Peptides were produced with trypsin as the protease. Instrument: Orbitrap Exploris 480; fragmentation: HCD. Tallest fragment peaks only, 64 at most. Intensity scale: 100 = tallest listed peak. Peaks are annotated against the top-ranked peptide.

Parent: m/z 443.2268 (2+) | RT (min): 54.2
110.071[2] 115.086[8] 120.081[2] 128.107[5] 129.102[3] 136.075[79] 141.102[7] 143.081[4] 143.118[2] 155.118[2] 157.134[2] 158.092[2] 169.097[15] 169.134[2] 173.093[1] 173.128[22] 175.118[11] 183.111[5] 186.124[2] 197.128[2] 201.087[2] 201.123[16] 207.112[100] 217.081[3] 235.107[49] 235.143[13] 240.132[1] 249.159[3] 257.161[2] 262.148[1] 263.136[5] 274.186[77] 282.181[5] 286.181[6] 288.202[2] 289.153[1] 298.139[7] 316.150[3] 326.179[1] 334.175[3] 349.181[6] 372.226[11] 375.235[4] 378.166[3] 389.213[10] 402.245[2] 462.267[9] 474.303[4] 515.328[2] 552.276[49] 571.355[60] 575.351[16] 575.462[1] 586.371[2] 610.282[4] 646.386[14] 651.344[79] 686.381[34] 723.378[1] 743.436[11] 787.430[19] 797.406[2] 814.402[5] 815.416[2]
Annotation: {"175.118": "y1", "274.186": "y2", "389.213": "y3", "552.276": "y4", "651.344": "y5", "326.179": "y5++", "814.402": "y6", "235.107": "b2", "334.175": "b3", "158.092": "y1-NH3", "257.161": "y2-NH3", "207.112": "a2", "235.143": "YV-CO internal", "263.136": "YV internal", "378.166": "VYD internal", "136.075": "imm(Y)"}
Match: AYVYDVR
How sure: 99%
Modifications: none | Formula: C41H60N10O12 | Calculated monoisotopic mass: 884.4392 Da | Mass error: -0.2 ppm | Backbone bonds with an ion: 6 of 6 | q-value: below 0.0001 | Stretches of unproven order: none
Probably co-isolated: VTDPVSIR, charge 2, m/z 443.75; its peaks: b2 201.123, y2 288.202, b3 316.150, y3 375.235, y4 474.303, y5 571.355, y6 686.381, y7 787.430